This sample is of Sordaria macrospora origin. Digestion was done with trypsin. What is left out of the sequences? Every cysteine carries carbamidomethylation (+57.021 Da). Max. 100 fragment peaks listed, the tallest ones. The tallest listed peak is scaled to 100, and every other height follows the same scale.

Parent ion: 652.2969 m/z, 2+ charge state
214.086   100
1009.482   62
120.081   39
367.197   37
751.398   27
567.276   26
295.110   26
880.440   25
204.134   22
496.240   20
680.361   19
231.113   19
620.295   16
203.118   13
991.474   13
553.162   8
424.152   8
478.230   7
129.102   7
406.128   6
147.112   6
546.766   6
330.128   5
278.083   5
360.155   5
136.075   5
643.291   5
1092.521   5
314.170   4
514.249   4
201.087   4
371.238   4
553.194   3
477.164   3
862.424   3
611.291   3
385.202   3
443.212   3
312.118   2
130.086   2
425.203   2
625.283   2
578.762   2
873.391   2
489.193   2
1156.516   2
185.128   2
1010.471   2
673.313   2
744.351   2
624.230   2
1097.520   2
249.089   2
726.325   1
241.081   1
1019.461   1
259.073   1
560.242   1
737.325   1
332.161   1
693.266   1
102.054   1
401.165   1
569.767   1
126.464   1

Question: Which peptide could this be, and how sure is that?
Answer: FM[Oxidation]EEALAEYGK
Reliability: 99%

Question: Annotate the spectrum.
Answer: 1009.482 [y9], 120.081 [Imm-F], 367.197 [y3], 751.398 [y7], 567.276 [y5], 295.110 [b2], 880.440 [y8], 204.134 [y2], 496.240 [y4], 680.361 [y6], 231.113 [b2-CH4SO], 620.295 [parent-CH4SO 2+], 991.474 [y9-H2O], 424.152 [b3], 478.230 [y4-H2O], 129.102 [y1-H2O], 406.128 [int. M[Oxidation]EE], 147.112 [y1], 546.766 [y10-CH4SO 2+], 330.128 [int. EEA], 360.155 [b3-CH4SO], 136.075 [Imm-Y], 643.291 [parent-H2O 2+], 1092.521 [y10-CH4SO], 314.170 [int. EAL], 201.087 [int. EA], 553.194 [b4], 477.164 [int. M[Oxidation]EEA], 862.424 [y8-H2O], 443.212 [int. EEAL], 312.118 [int. EEA-H2O], 130.086 [y1-NH3], 578.762 [y10 2+], 873.391 [b8-CH4SO], 489.193 [b4-CH4SO], 1156.516 [y10], 185.128 [int. AL], 744.351 [b7-CH4SO], 624.230 [b5], 102.054 [Imm-E]

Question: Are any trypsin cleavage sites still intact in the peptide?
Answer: No missed cleavages.